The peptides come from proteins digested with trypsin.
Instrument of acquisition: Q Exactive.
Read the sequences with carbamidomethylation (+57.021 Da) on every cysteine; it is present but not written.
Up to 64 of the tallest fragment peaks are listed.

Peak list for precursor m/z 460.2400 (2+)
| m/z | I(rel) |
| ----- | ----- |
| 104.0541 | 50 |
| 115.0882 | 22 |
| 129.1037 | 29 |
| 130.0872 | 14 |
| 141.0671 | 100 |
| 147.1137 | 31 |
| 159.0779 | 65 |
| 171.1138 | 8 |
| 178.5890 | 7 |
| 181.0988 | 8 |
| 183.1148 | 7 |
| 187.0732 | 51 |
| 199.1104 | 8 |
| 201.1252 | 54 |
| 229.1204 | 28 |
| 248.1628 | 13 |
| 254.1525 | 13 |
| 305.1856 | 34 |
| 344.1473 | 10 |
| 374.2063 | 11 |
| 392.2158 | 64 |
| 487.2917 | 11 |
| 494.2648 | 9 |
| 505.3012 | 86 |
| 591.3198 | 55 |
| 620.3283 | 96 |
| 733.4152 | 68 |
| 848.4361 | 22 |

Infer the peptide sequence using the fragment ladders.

The uncharged mass of the precursor at m/z 460.2400 (2+) is 918.465 Da.

For the y series, read from the C-terminus and start from water plus a proton (19.018):
y1 147.1137: +128.0959 = K
y2 248.1628: +101.0491 = T
y3 305.1856: +57.0228 = G
y4 392.2158: +87.0302 = S
y5 505.3012: +113.0854 = L/I
y6 620.3283: +115.0271 = D
y7 733.4152: +113.0869 = L/I
y8 848.4361: +115.0209 = D
From the last y ion to the whole peptide (MH+): 71.04 = A

ADLDISGTK matches; calculated mass 918.466 Da. The steps do not tell L from I, so the letters chosen there are not shown by the ladders.

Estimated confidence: 0.99
Fragment assignments:
y1	147.1137
y2	248.1628
y3	305.1856
y4	392.2158
y5	505.3012
y6	620.3283
y7	733.4152
y8	848.4361
b2	187.0732
y1-H2O	129.1037
y1-NH3	130.0872
y4-H2O	374.2063
y5-H2O	487.2917
a2	159.0779
int. IS-H2O	183.1148
int. IS	201.1252
int. DL	229.1204
int. DLD	344.1473